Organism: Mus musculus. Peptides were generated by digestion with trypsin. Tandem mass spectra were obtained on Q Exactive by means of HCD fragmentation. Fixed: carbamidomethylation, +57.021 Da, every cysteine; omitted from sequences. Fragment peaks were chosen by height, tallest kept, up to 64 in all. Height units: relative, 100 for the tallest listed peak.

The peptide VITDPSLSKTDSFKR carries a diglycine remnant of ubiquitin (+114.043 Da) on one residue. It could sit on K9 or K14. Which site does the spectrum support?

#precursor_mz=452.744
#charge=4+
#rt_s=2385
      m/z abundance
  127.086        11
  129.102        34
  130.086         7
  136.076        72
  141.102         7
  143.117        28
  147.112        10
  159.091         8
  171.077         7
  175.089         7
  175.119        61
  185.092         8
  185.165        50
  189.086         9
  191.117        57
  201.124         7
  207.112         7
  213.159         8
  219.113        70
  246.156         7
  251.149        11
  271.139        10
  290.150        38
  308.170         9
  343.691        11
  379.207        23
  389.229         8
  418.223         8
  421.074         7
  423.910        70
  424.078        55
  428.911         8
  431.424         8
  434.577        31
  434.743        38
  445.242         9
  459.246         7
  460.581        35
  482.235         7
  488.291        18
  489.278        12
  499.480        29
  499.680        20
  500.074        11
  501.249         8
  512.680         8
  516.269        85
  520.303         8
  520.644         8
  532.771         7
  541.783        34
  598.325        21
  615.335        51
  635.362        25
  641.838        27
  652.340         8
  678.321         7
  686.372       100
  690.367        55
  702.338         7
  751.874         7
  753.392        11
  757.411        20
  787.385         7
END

Checked against y5 at 652.340 and y6 at 753.392: K9 fits, no fit for K14. Site: K9. Peptide: VITDPSLSK(gg)TDSFKR.

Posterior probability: 0.95
Identified fragments:
175.12 → y1
185.17 → a2
213.16 → b2
460.58 → y11^3
541.78 → y8^2
598.33 → y9^2
641.84 → y10^2
652.34 → y5
690.37 → y11^2
753.39 → y6